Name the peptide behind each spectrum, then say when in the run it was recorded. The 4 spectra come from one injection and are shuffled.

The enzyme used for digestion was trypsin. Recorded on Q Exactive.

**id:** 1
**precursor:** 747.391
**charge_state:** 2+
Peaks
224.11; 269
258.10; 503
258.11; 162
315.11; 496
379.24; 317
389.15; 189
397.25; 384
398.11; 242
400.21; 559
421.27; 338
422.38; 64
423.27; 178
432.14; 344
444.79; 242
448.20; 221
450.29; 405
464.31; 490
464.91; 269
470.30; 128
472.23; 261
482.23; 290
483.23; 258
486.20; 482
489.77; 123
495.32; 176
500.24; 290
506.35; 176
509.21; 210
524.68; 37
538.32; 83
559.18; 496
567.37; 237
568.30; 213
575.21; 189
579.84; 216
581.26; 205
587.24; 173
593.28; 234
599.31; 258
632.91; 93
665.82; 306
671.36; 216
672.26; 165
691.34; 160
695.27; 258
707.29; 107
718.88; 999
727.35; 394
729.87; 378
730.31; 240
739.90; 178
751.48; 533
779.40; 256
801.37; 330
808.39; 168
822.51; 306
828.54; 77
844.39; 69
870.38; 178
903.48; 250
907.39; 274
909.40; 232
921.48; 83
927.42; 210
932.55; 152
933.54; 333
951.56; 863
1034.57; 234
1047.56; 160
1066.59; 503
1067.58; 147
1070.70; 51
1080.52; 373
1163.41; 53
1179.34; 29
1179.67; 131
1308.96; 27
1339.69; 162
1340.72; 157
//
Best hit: GPC[Carbamidomethyl]IDEAALVAHLK
P(correct): 0.99
Alternatives: none close
Labelled peaks:
315.11	b3
379.24	y3-H2O
397.25	y3
486.20	int. PC[Carbamidomethyl]ID
567.37	y5
672.26	b6
718.88	y13(2+)
751.48	y7
822.51	y8
909.40	b9-H2O
927.42	b9
933.54	y9-H2O
951.56	y9
1066.59	y10
1179.67	y11
1339.69	y12
Recorded at 50.5 min

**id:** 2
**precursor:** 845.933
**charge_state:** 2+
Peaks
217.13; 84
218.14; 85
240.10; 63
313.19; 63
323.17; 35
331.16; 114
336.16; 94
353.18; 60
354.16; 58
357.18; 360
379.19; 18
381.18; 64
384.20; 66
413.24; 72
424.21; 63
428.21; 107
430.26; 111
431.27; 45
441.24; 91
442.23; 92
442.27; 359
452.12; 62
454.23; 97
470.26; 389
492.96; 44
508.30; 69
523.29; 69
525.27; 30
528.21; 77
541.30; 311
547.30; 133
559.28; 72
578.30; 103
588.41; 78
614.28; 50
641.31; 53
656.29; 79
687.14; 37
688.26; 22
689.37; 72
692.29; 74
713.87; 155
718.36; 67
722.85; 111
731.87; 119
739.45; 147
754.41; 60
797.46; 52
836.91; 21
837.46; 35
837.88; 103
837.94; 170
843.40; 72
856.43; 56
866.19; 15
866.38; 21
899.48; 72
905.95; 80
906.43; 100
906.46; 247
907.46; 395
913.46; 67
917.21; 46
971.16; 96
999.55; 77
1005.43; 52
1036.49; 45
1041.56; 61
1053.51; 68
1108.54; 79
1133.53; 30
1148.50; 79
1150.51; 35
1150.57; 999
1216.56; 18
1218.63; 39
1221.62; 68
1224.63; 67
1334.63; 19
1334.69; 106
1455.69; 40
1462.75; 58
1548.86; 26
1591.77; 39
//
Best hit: VEQLAPFPFDLVC[Carbamidomethyl]R
P(correct): 0.99
Alternatives: none close
Labelled peaks:
313.19	int. QLA
357.18	b3
442.23	int. EQLA
442.27	a4
470.26	b4
523.29	b5-H2O
541.30	b5
547.30	y4
731.87	y12(2+)
906.46	y7
1036.49	y8-NH3
1053.51	y8
1133.53	y9-NH3
1150.57	y9
1221.62	y10
1334.69	y11
1462.75	y12
1591.77	y13
Recorded at 75.3 min

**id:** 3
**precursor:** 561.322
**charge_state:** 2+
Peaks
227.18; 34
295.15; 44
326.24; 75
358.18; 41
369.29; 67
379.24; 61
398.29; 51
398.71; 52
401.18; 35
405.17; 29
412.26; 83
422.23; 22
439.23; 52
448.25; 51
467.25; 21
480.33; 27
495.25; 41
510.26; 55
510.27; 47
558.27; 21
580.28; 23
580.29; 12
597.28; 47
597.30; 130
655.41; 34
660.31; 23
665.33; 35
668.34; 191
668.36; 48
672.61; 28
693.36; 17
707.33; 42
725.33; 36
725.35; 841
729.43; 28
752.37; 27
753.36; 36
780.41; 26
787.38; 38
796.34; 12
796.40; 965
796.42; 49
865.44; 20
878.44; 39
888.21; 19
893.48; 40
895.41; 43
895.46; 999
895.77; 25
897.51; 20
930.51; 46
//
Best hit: LIVAGASAYTR
P(correct): 0.99
Alternatives: none close
Labelled peaks:
227.18	b2
326.24	b3
398.71	y8(2+)
439.23	y3
510.27	y4
580.28	y5-NH3
597.30	y5
668.34	y6
707.33	y7-H2O
725.35	y7
796.40	y8
878.44	y9-NH3
895.46	y9
Recorded at 27.9 min

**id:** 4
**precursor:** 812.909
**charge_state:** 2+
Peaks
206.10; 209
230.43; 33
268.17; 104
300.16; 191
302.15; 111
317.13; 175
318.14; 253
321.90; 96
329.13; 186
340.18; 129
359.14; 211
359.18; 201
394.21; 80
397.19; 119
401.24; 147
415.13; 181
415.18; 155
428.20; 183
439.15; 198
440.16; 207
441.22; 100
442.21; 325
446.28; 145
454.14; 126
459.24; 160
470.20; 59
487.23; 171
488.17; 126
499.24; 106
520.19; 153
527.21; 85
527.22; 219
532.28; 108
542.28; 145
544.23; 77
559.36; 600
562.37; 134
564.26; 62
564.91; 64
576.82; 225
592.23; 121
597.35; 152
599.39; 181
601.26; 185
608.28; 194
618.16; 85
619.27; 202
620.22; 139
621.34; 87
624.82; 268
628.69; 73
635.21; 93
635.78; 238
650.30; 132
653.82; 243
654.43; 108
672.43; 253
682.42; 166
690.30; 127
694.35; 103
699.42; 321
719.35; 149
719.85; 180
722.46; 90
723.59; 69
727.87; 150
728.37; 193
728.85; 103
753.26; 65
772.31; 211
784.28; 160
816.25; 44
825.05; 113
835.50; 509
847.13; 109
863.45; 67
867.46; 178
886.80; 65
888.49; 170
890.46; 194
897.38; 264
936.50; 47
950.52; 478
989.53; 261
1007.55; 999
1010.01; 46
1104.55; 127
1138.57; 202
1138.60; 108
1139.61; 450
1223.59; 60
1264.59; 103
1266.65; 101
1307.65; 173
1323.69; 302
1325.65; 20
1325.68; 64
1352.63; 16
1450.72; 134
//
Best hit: AVMGQMGDYLLSALR
P(correct): 0.99
Alternatives: none close
Labelled peaks:
302.15	b3
317.13	int. MGQ
359.18	b4
446.28	y4
459.24	a5
470.20	b5-NH3
487.23	b5
559.36	y5
601.26	b6-NH3
624.82	y11-H2O(2+)
653.82	y12-NH3(2+)
654.43	y6-H2O
672.43	y6
719.35	y13-NH3(2+)
719.85	y13-NH3(2+) isotope
727.87	y13(2+)
728.37	y13(2+) isotope
772.31	b8-H2O
835.50	y7
950.52	y8
989.53	y9-H2O
1007.55	y9
1138.60	y10
1266.65	y11
1323.69	y12
1450.72	b14
Recorded at 74.3 min